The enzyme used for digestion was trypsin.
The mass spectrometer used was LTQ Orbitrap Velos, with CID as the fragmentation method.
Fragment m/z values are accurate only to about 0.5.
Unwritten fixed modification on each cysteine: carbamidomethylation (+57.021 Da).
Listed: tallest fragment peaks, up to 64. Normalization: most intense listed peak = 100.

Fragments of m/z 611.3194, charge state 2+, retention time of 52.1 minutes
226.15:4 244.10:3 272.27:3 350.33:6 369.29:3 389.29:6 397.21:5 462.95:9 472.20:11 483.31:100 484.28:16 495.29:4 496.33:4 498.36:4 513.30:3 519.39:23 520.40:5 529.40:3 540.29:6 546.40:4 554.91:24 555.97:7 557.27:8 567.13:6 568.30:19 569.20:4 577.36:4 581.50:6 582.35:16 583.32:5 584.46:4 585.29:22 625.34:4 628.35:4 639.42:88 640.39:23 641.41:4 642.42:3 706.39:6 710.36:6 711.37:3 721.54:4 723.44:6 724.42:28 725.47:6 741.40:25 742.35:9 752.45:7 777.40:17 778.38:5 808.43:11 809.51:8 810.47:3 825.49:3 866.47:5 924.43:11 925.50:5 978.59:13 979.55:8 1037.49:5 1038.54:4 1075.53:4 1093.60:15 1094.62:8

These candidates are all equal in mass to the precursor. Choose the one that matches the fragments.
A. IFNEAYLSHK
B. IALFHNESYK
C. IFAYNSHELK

B, namely IALFHNESYK. b and y ions matched in the spectrum: 3 for A, 12 for B and 4 for C.

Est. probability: 99%
Peak identities: 397.21: y3; 462.95: y7 2+; 519.39: y8 2+; 554.91: y9 2+; 582.35: b5; 583.32: b5 isotope; 777.40: y6; 778.38: y6 isotope; 808.43: b7-NH3; 825.49: b7; 924.43: y7; 925.50: y7 isotope; 1037.49: y8; 1038.54: y8 isotope; 1075.53: b9